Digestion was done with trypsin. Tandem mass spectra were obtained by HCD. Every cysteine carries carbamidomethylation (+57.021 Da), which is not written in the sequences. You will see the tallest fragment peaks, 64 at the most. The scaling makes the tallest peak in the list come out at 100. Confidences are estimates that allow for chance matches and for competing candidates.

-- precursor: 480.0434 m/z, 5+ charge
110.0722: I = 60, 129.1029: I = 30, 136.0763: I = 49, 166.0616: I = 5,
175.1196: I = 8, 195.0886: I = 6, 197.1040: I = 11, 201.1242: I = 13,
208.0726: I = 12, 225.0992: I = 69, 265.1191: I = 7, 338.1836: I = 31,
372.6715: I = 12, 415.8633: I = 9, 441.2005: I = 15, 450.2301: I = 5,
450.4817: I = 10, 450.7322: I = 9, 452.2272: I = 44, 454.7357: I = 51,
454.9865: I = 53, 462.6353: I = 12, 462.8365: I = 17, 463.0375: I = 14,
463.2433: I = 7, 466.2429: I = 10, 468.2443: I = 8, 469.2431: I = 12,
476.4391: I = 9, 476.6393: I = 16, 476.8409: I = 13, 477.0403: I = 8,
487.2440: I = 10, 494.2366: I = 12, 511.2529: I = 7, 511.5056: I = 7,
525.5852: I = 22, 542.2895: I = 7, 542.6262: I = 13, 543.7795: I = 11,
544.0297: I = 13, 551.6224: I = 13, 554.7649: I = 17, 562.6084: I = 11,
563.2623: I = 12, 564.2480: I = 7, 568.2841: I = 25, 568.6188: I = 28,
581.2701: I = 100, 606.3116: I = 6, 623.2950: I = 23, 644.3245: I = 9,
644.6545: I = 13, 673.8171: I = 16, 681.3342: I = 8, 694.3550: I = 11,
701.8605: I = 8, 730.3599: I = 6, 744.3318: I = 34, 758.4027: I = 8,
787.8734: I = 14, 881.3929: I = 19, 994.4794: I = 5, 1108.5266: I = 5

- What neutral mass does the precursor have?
  Evaluating 5 × (m/z − 1.00728) gives 2395.181 Da.

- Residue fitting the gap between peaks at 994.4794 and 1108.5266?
  Observed 114.0472, residue mass 114.0429, matched to asparagine (N).

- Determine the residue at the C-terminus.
  R, arginine.

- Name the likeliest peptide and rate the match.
  SHLQDLKDITHNIHYENYR
Match probability: 99%

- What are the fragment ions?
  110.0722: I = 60 H immonium, 129.1029: I = 30 ?, 136.0763: I = 49 Y immonium, 166.0616: I = 5 ?,
175.1196: I = 8 y1, 195.0886: I = 6 ?, 197.1040: I = 11 a2, 201.1242: I = 13 ?,
208.0726: I = 12 ?, 225.0992: I = 69 b2, 265.1191: I = 7 ?, 338.1836: I = 31 b3,
372.6715: I = 12 y5^2, 415.8633: I = 9 y9^3, 441.2005: I = 15 y6^2, 450.2301: I = 5 ?,
450.4817: I = 10 ?, 450.7322: I = 9 ?, 452.2272: I = 44 y3, 454.7357: I = 51 ?,
454.9865: I = 53 ?, 462.6353: I = 12 y18^5, 462.8365: I = 17 y18^5 13C, 463.0375: I = 14 y18^5 13C2,
463.2433: I = 7 ?, 466.2429: I = 10 b4, 468.2443: I = 8 b12^3, 469.2431: I = 12 b8^2,
476.4391: I = 9 parent-18^5, 476.6393: I = 16 parent-17^5, 476.8409: I = 13 parent-17^5 13C, 477.0403: I = 8 parent-17^5 13C2,
487.2440: I = 10 y11^3, 494.2366: I = 12 internal-HLQD, 511.2529: I = 7 ?, 511.5056: I = 7 ?,
525.5852: I = 22 y12^3, 542.2895: I = 7 ?, 542.6262: I = 13 ?, 543.7795: I = 11 ?,
544.0297: I = 13 ?, 551.6224: I = 13 b14^3, 554.7649: I = 17 y8^2, 562.6084: I = 11 ?,
563.2623: I = 12 b5-18, 564.2480: I = 7 b5-17, 568.2841: I = 25 y13^3, 568.6188: I = 28 y13^3 13C,
581.2701: I = 100 b5, 606.3116: I = 6 ?, 623.2950: I = 23 y9^2, 644.3245: I = 9 y15^3,
644.6545: I = 13 y15^3 13C, 673.8171: I = 16 y10^2, 681.3342: I = 8 ?, 694.3550: I = 11 b6,
701.8605: I = 8 b12^2, 730.3599: I = 6 y11^2, 744.3318: I = 34 y5, 758.4027: I = 8 b13^2,
787.8734: I = 14 y12^2, 881.3929: I = 19 y6, 994.4794: I = 5 y7, 1108.5266: I = 5 y8